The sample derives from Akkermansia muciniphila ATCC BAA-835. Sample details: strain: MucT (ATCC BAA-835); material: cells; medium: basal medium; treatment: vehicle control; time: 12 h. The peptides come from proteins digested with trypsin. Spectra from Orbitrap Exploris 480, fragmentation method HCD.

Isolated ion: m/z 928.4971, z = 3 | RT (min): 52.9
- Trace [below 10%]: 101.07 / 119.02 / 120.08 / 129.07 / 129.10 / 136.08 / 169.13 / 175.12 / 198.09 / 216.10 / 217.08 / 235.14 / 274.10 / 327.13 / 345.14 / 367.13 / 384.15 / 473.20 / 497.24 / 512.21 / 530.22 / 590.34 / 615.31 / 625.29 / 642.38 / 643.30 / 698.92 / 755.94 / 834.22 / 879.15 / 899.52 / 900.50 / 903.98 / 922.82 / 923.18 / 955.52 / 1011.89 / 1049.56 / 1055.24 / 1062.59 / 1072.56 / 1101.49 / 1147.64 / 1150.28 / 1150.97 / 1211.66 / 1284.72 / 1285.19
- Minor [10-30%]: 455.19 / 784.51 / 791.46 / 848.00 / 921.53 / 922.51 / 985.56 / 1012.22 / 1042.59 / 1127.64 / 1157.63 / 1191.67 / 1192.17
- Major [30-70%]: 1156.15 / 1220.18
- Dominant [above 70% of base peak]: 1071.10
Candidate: GASEGAGLGNQFLANIREVDAIVQVVR
Probability: 99%
Precursor error: -1.1 ppm
Bond coverage: 19 of 26
Source protein: Ribosome-binding ATPase YchF (ychF, B2UNH1)
Position in protein: 79-105
Stretches of unproven order: G1-A2, E18-V19, A21-V26
Peak assignments:
101.07: a2+
120.08: F immonium
129.07: b2+
175.12: y1+
198.09: b3-H2O+
216.10: b3+
217.08: int. SE
274.10: int. SEG
327.13: b4-H2O+
345.14: b4+
384.15: b5-H2O+
455.19: b6-H2O+
473.20: b6+
512.21: b7-H2O+
530.22: b7+
615.31: a8+
625.29: b8-H2O+
642.38: y11++
643.30: b8+
698.92: y12++
755.94: y13++
784.51: y7+
791.46: y14++
848.00: y15++
899.52: y8+
921.53: y16++
922.51: precursor-H2O+++
922.82: precursor-NH3+++
985.56: y17++
1042.59: y18++
1062.59: y19-NH3++
1071.10: y19++
1127.64: y10+
1147.64: y21-NH3++
1156.15: y21++
1191.67: y22++
1192.17: y22++ isotope
1211.66: y23-NH3++
1220.18: y23++
1284.72: y24++